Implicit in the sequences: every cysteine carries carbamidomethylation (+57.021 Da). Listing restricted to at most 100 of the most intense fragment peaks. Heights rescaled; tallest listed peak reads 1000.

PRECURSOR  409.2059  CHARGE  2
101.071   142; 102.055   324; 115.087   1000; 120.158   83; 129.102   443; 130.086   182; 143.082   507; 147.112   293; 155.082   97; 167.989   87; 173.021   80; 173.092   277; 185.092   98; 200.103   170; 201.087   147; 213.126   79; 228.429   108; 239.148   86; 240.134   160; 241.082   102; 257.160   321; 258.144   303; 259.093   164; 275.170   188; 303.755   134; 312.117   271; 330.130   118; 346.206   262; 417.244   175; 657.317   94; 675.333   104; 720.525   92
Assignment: AAEEAAQK [high, 99%]
Bond coverage: 5 of 7
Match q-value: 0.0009
Protein: Uncharacterized protein CG45076 (CG45076, C0HK92)
Neutral mass: 816.397 Da
Order not shown by the fragments: none
Peaks accounted for: imm Q = 101.071 | imm E = 102.055 | a2 = 115.087 | y1-H2O = 129.102 | y1-NH3 = 130.086 | b2 = 143.082 | y1 = 147.112 | internal AE-CO = 173.092 | internal AQ = 200.103 | internal AE = 201.087 | internal EE-H2O = 241.082 | y2-H2O = 257.160 | y2-NH3 = 258.144 | internal EE = 259.093 | y2 = 275.170 | internal AEE-H2O = 312.117 | internal AEE = 330.130 | y3 = 346.206 | y4 = 417.244 | y6-H2O = 657.317 | y6 = 675.333

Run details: Taxon: Drosophila melanogaster. Pull-down of protein complexes from Drosophila adult head lysates with GFP-Trap agarose or GST antibody plus Protein A/G agarose; trypsin digestion; LC-MS/MS on Q Exactive; searched against UniProt Drosophila proteins. The sample: extract: affinity pull-down. The proteins had been digested by trypsin. MS instrument: Q Exactive | fragmentation: HCD.